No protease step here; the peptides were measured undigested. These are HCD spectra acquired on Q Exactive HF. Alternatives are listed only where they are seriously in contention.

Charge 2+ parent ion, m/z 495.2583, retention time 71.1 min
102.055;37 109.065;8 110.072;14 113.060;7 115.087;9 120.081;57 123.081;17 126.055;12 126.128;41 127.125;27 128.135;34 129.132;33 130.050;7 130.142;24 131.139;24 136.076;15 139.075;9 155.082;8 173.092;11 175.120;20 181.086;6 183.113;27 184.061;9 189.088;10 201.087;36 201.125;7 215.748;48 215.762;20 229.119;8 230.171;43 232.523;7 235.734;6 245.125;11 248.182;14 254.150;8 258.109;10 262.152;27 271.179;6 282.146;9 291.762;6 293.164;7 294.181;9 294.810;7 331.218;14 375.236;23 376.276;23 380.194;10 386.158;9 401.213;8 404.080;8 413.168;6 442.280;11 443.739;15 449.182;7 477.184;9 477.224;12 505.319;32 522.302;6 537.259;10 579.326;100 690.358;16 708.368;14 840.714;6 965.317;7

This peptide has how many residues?
Number of residues: 9.

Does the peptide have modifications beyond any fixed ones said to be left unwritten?
Yes, this peptide carries cyclisation to pyroglutamate on the N-terminus.

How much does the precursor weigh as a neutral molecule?
Evaluating 2 × (m/z − 1.00728) gives 988.502 Da.

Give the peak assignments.
175.120 y1, 262.152 y2, 375.236 y3, 522.302 y4, 579.326 y5, 708.368 y6, 282.146 b3, 245.125 y2-NH3, 690.358 y6-H2O, 183.113 a2, 254.150 a3, 258.109 internal-AEG, 102.055 imm E, 120.081 imm F

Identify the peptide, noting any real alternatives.
1. [Gln->pyro-Glu]-QVAEGFISR	confident, 99%

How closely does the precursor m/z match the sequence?
The deviation from the calculated m/z of 495.2562 is +4.3 ppm.

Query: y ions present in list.
y1, y2, y3, y4, y5 and y6.